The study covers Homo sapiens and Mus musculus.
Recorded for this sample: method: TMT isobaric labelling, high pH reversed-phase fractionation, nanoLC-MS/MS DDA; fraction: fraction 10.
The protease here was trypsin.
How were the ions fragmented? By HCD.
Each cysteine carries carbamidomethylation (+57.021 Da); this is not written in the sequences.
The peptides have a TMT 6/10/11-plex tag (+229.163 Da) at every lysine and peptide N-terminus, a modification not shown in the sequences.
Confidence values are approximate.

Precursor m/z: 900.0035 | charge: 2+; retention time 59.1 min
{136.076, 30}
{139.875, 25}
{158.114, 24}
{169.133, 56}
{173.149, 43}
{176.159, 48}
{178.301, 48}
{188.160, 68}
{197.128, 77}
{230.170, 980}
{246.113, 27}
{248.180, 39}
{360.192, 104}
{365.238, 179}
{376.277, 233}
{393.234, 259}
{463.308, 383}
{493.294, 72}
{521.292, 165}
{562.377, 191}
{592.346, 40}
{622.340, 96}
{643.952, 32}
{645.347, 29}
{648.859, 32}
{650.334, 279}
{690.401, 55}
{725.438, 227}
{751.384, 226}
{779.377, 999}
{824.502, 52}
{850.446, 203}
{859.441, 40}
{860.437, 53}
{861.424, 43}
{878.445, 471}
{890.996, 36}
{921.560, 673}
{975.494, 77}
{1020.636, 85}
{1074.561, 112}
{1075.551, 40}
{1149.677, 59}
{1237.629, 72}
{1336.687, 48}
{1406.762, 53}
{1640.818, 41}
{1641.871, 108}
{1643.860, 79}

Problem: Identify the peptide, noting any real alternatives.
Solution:
1. YQEEVPVYVSK | near certain, 99%

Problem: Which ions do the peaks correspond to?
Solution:
- 376.28: y1+ +K
- 463.31: y2+ +S
- 562.38: y3+ +V
- 725.44: y4+ +Y
- 824.50: y5+ +V
- 921.56: y6+ +P
- 1020.64: y7+ +V
- 1149.68: y8+ +E
- 1406.76: y10+ +QE
- 393.23: b1+ +Y
- 521.29: b2+ +Q
- 650.33: b3+ +E
- 779.38: b4+ +E
- 878.45: b5+ +V
- 975.49: b6+ +P
- 1074.56: b7+ +V
- 1237.63: b8+ +Y
- 1336.69: b9+ +V
- 860.44: b5-H2O+
- 861.42: b5-NH3+
- 365.24: a1+
- 493.29: a2+
- 622.34: a3+
- 751.38: a4+
- 850.45: a5+
- 891.00: precursor-H2O++
- 169.13: internal VP-CO
- 197.13: internal VP
- 360.19: internal PVY
- 136.08: immonium Y
- 230.17: intact tag

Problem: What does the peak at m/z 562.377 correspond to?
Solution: m/z 562.377 is due to y3+, that is, the last 3 residues (VSK), charge 1+.